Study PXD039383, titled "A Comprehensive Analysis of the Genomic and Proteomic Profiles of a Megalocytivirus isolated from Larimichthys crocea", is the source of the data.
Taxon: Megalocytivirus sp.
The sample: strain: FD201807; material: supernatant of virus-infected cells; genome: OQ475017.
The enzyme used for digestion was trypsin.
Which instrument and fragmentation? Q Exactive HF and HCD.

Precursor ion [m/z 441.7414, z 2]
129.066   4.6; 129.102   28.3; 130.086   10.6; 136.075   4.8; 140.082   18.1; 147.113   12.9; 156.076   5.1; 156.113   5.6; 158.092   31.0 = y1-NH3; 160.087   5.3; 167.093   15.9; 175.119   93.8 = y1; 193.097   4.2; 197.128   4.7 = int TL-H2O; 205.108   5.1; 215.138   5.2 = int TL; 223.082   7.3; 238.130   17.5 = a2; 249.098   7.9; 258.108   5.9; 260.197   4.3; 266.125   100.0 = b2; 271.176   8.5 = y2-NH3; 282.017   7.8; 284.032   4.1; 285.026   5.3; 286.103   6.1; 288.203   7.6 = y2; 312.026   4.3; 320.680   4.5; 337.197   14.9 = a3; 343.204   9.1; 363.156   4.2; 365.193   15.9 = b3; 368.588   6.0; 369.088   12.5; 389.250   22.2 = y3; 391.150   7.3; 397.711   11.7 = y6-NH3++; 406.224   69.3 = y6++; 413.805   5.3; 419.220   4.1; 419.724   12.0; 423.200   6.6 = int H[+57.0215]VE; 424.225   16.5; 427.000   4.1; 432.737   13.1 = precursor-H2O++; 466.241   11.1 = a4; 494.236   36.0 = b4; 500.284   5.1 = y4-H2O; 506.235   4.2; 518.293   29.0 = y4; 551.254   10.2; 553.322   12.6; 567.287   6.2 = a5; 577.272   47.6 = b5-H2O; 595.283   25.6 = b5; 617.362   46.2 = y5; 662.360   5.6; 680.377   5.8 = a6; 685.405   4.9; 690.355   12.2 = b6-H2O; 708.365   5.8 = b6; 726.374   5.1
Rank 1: AH[+57.0215]VETLR - 0.65 or [+57.0215]-AHVETLR - 0.10 or anything else - 0.25